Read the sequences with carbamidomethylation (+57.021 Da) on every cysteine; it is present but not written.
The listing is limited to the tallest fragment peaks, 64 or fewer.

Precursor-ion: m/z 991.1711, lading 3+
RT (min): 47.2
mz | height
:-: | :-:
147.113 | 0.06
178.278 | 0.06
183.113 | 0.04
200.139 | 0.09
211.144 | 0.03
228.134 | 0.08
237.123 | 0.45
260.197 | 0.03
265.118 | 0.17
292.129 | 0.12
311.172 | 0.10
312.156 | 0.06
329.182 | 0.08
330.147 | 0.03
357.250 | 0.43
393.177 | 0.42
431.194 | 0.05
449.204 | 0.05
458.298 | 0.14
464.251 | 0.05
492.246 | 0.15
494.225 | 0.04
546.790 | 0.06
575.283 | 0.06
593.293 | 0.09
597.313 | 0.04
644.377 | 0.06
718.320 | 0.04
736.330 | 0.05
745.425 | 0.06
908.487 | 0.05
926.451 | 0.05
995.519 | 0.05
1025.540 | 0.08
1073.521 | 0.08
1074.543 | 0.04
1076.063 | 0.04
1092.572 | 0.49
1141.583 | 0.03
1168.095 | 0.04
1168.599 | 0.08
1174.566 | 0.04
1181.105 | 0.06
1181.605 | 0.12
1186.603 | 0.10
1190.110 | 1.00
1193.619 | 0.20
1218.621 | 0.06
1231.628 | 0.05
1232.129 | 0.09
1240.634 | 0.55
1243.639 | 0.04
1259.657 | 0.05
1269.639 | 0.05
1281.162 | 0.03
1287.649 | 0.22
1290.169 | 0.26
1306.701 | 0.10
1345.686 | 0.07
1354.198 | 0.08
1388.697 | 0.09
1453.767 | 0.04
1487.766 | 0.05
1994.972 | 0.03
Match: TYQVTPMTPRSANAFLTPSYTWTPLK 0.99
Molecular formula: C137H207N33O39S
Error: -1.2 ppm
Intensity explained: 83%
Bonds covered: 19 of 25
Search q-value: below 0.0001
Protein: Disks large-associated protein 5 (DLGAP5, Q15398)
Position in protein: 322-347
Organism: Homo sapiens
Order not fixed by the main ion series: T1-Y2, P9-A14
Matched peaks: [(1190.11, "y21(2+)"), (1240.63, "y22(2+)"), (1092.57, "y9"), (237.12, "a2"), (357.25, "y3"), (393.18, "b3"), (1290.17, "y23(2+)"), (1193.62, "y10"), (265.12, "b2"), (492.25, "b4"), (458.30, "y4"), (292.13, "YQ internal"), (1181.61, "y21-NH3(2+)"), (311.17, "QVT-H2O internal"), (1306.70, "y11"), (200.14, "QV-CO internal"), (593.29, "b5"), (1232.13, "y22-NH3(2+)"), (228.13, "QV internal"), (1354.20, "y24(2+)"), (1025.54, "y18(2+)"), (329.18, "QVT internal"), (1345.69, "y24-NH3(2+)"), (546.79, "y9(2+)"), (147.11, "y1"), (745.43, "y6"), (644.38, "y5"), (1181.11, "y21-H2O(2+)"), (575.28, "b5-H2O"), (431.19, "TPMT internal"), (449.20, "TPSY internal"), (995.52, "y8"), (1231.63, "y22-H2O(2+)"), (736.33, "PSYTWT internal"), (908.49, "y7"), (464.25, "a4"), (1076.06, "y19(2+)"), (1453.77, "y12"), (597.31, "y10(2+)"), (330.15, "TPM internal"), (211.14, "PL internal"), (1281.16, "y23-H2O(2+)"), (260.20, "y2"), (1141.58, "y20(2+)")]

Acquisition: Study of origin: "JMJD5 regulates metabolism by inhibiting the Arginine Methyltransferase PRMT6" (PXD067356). The study's record names Homo sapiens and Mus musculus. The sample: genotype: JMJD5 wild type. Enzyme: trypsin. Which instrument and fragmentation? Orbitrap Fusion Lumos and HCD.